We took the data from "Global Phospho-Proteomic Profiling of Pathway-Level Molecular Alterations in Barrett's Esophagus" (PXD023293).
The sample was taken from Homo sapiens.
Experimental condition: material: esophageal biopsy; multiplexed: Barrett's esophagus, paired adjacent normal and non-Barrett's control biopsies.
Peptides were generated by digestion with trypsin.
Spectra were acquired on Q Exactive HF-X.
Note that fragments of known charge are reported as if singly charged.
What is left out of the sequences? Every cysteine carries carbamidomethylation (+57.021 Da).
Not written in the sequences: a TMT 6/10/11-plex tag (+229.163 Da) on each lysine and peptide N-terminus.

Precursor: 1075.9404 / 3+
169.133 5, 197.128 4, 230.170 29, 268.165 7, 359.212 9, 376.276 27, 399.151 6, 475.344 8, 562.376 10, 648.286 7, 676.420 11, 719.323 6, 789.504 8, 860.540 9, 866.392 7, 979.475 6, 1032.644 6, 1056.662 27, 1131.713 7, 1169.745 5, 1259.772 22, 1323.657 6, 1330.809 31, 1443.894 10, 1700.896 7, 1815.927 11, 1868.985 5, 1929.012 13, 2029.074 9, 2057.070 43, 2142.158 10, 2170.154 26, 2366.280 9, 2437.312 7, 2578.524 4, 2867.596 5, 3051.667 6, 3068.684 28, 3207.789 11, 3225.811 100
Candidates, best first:
* ECEAFLSTRPVGPAALQLPVALNSVK [near certain, 99%]
Modified residues: only the fixed ones | Molecular formula: C139[13C]8H243N35[15N]2O41S | Monoisotopic mass: 3224.7997 Da | Precursor mass error: -0.1 ppm | Bond coverage: 16 of 25 | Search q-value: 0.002 | From protein: Envoplakin (EVPL, Q92817) | Location: 589-614 | Species: Homo sapiens | Residues whose order the peaks leave open: C2-E3, S7-R9, P10-A15, P19-V20
Ions assigned: internal PV-CO (169.133), internal PV (197.128), tag ion (230.170), internal PVA (268.165), b1 (359.212), y1 (376.276), y2 (475.344), y3 (562.376), b3 (648.286), y4 (676.420), b4 (719.323), y5 (789.504), y6 (860.540), b5 (866.392), b6 (979.475), y8 (1056.662), y9 (1169.745), b9 (1323.657), b15 (1815.927), b16 (1929.012), a17 (2029.074), b17 (2057.070), a18 (2142.158), b18 (2170.154), b20 (2366.280), b21 (2437.312), y23 (2578.524), y25 (2867.596), parent (3225.811)